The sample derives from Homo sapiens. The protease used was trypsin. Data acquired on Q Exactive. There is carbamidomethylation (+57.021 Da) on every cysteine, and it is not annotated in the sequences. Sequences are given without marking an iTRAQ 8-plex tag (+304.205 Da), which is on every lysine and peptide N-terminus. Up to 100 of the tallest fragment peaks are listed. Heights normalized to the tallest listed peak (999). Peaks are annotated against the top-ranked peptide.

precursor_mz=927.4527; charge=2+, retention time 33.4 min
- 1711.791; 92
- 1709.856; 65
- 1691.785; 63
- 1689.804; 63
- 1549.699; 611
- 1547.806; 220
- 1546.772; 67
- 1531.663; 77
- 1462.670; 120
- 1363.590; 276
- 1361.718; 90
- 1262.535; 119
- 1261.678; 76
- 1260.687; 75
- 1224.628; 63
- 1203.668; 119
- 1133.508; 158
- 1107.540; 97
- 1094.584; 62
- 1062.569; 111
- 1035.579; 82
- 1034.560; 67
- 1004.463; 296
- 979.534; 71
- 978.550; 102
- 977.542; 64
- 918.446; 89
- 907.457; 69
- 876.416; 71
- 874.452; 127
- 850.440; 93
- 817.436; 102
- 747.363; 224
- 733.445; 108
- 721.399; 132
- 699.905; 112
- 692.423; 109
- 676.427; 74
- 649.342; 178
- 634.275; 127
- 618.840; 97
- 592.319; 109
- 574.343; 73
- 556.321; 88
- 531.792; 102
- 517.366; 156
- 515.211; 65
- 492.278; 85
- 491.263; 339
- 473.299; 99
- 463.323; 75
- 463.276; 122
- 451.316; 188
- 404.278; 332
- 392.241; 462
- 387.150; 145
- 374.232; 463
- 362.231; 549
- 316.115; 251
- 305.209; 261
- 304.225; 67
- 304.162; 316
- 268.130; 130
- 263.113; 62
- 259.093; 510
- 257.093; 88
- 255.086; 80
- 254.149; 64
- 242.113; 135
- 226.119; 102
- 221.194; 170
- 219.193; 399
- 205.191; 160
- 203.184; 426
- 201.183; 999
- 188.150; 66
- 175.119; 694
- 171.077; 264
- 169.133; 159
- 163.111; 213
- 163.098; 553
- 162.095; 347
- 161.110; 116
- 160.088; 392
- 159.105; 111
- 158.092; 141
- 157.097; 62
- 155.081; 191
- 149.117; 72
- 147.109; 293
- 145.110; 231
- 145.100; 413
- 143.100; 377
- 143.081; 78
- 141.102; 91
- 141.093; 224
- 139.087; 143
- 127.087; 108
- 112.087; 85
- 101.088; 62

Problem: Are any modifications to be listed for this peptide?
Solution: Yes. What should be reported: deamidation on Q5.

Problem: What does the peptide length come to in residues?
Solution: Residue count: 14.

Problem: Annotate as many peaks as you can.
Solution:
mz,ion
175.119,y1
304.162,y2
634.275,y5
747.363,y6
876.416,y7
1004.463,y9
1133.508,y10
1262.535,y11
1363.590,y12
1462.670,y13
392.241,b1
721.399,b4
850.440,b5
907.457,b6
1107.540,b8
158.092,y1-NH3
473.299,b2-H2O
574.343,b3-H2O
463.323,a2
918.446,p-H2O++
316.115,internal EQ(deam)G
387.150,internal EQ(deam)GA
112.087,R-NH3 immonium
305.209,cleaved tag

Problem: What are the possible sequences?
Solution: SVTEQ(deam)GAELSNEER 0.99

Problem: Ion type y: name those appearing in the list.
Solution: y1, y2, y5, y6, y7, y9, y10, y11, y12 and y13.

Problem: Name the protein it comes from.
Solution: 14-3-3 protein zeta/delta (YWHAZ, P63104), residues 28 to 41.

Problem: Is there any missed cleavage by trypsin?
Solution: None present.

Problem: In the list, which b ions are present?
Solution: b1, b4, b5, b6 and b8.